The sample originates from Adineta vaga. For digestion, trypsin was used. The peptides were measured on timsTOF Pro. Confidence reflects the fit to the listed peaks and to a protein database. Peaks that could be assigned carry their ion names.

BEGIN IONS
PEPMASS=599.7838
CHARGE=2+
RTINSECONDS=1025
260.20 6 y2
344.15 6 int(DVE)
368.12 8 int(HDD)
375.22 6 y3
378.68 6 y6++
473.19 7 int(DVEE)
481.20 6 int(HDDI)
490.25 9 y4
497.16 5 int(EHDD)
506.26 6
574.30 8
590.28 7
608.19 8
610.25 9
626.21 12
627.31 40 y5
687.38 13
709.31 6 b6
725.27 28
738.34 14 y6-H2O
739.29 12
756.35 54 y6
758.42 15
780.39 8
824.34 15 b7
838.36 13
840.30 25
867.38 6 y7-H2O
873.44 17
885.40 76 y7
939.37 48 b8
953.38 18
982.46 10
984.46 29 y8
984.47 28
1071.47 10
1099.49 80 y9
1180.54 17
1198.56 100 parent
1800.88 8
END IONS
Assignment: VDVEEHDDIK (near certain, 99%)
Precursor mass error: +1.4 ppm
Matched intensity: 66%
Bond coverage: 8 of 9
Neutral mass: 1197.553 Da
Probably co-isolated: ADHDALDVANR (2+), giving y5 (574.30), y6 (687.38), y7 (758.42), y8 (873.44)